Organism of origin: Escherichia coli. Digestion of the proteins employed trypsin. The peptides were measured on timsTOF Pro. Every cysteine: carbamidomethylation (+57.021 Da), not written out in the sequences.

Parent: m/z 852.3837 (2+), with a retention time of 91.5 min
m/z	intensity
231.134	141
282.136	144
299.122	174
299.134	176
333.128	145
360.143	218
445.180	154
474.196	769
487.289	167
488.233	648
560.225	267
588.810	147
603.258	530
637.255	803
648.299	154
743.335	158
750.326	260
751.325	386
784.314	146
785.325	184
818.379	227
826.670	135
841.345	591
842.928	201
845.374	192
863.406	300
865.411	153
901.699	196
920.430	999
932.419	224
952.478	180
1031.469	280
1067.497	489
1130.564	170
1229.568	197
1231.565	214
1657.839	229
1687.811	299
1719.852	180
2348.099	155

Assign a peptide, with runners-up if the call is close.
(pyro)-QGSAFYFGLFDPDEK - almost certain, 99%

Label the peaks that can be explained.
920.430 = y8; 637.255 = b6; 474.196 = b5; 488.233 = y4; 841.345 = b8; 603.258 = y5; 1067.497 = y9; 863.406 = y7; 750.326 = y6

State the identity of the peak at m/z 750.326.
The peak at m/z 750.326 is assigned to y6, which represents the last 6 residues (FDPDEK), charge 1+.

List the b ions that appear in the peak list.
b5, b6 and b8.